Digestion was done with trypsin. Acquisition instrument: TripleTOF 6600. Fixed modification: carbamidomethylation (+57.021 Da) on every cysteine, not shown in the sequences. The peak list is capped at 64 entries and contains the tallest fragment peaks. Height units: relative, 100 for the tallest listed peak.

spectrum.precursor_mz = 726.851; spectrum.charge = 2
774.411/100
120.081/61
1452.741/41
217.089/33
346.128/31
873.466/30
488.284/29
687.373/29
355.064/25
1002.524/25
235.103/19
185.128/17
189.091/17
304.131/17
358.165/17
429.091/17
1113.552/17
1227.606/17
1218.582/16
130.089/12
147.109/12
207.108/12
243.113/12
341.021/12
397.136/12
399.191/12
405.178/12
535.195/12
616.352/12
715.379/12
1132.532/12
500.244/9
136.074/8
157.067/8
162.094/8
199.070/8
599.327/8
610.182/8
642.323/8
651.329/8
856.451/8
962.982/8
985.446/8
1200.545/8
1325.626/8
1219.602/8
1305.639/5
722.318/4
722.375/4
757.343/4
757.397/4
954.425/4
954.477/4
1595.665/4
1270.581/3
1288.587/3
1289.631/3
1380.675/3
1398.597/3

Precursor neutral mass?
Subtract 1.00728 from the m/z and multiply the result by 2: 1451.687 Da.

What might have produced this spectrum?
  FSSEEVSAQNQVK (99%)

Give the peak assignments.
{"120.081": "imm F", "130.089": "y1-17", "304.131": "b3-18", "488.284": "y4", "616.352": "y5", "687.373": "y6", "757.397": "y7-17", "774.411": "y7", "856.451": "y8-17", "873.466": "y8", "1002.524": "y9", "1113.552": "y10-18", "1218.582": "y11", "1288.587": "b12-18", "1305.639": "y12"}

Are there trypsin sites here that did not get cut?
The peptide contains none.

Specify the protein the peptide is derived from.
Malignant T-cell-amplified sequence 1 homolog isoform X1 (LOC101495678, A0A1S2YDQ7), residues 91 to 103.

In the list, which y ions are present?
y4, y5, y6, y7, y8, y9, y11 and y12.

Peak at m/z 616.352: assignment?
Ion: y5. m/z: 616.352. Corresponds to the last 5 residues (QNQVK), charge 1+.